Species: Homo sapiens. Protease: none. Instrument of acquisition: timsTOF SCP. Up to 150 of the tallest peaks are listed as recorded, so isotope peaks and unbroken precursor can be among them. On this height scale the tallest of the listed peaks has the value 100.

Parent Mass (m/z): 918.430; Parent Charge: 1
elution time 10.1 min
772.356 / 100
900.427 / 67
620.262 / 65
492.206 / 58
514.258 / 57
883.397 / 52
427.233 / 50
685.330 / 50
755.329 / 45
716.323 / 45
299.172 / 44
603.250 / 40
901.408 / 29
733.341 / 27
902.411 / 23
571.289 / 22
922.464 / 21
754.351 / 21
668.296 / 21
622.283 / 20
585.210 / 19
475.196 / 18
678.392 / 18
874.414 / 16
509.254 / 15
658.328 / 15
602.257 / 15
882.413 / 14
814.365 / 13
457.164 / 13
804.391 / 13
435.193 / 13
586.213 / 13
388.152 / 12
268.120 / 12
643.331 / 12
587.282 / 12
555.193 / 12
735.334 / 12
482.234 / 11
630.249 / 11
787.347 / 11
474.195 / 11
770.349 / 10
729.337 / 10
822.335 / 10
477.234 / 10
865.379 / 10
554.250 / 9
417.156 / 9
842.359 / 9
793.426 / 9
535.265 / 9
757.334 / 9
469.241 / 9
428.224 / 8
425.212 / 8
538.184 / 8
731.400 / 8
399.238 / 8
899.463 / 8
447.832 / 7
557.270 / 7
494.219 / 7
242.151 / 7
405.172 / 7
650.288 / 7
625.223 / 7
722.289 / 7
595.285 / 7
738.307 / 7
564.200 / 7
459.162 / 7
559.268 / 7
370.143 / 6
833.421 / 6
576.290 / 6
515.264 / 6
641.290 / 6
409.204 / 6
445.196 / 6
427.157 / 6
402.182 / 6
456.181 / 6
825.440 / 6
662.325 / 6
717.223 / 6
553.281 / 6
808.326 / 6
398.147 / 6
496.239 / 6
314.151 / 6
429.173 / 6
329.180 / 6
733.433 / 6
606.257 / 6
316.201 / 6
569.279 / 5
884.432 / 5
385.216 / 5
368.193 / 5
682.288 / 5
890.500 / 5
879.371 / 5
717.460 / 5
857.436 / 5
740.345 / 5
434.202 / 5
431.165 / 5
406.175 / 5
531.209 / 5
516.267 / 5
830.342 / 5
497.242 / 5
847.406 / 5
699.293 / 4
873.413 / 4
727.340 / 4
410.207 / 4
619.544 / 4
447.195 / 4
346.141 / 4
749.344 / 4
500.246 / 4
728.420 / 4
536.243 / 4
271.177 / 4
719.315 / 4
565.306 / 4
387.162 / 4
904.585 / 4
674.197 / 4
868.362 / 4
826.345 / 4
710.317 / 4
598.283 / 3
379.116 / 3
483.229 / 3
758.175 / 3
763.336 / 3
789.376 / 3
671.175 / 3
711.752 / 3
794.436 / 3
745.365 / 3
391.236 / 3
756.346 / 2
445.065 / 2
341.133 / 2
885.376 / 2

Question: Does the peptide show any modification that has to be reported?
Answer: Nope.

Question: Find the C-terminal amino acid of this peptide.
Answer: Glutamine, i.e. Q.

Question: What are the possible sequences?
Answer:
1. NALQSGNSQ | confident

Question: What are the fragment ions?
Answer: 405.172 is y4; 492.206 is y5; 620.262 is y6; 733.341 is y7; 804.391 is y8; 299.172 is b3; 427.233 is b4; 514.258 is b5; 571.289 is b6; 685.330 is b7; 772.356 is b8; 387.162 is y4-H2O; 388.152 is y4-NH3; 474.195 is y5-H2O; 602.257 is y6-H2O; 603.250 is y6-NH3; 716.323 is y7-NH3; 787.347 is y8-NH3; 496.239 is b5-H2O; 553.281 is b6-H2O; 554.250 is b6-NH3; 668.296 is b7-NH3; 754.351 is b8-H2O; 755.329 is b8-NH3; 271.177 is a3; 399.238 is a4; 900.427 is p-H2O; 901.408 is p-NH3; 242.151 is LQ internal; 329.180 is LQS internal; 346.141 is SGNS internal; 515.264 is b5 isotope; 902.411 is p-NH3 isotope

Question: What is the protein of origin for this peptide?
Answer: Immunoglobulin kappa constant (IGKC, P01834), residues 45 to 53 (shared; other genes: 1).

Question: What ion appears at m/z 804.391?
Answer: The peak at m/z 804.391 belongs to y8, i.e. the last 8 residues (ALQSGNSQ), charge 1+.

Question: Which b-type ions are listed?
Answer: b3, b4, b5, b6, b7 and b8.

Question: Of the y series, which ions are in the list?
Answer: y4, y5, y6, y7 and y8.